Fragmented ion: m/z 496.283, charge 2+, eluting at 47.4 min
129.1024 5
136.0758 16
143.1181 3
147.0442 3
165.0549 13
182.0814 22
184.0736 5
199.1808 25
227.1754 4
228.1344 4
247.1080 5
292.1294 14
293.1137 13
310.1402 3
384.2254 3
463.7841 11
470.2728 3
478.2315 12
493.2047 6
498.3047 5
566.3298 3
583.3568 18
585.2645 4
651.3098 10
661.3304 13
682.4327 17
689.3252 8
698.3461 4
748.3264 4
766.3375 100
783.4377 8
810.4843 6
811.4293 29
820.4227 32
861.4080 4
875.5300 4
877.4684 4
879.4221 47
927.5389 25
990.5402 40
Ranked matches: {"AKAQALVQY": "very high, 99%"}
Mods: none | Chemical formula: C45H74N12O13 | Cleavages seen: 4 of 8 | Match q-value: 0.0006 | From protein: Ragulator complex protein LAMTOR2 (LAMTOR2, Q9Y2Q5) | Measured neutral mass: 990.551 Da | Stretches of unproven order: A1-A5
Ion assignments:
182.08 y1+
310.14 y2+
470.27 b5+
583.36 b6+
810.48 b8+
292.13 y2-H2O+
293.11 y2-NH3+
566.33 b6-NH3+
136.08 imm(Y)

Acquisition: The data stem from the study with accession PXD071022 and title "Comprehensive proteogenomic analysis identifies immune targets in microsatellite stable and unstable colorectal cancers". Species of origin: Homo sapiens. Recorded for this sample: material: primary tumor tissue (colon); clinical group: colorectal adenocarcinoma; extract: HLA class I peptides (W6/32 immunoprecipitation). Prep note: protease digestion skipped. Data were collected on Orbitrap Ascend.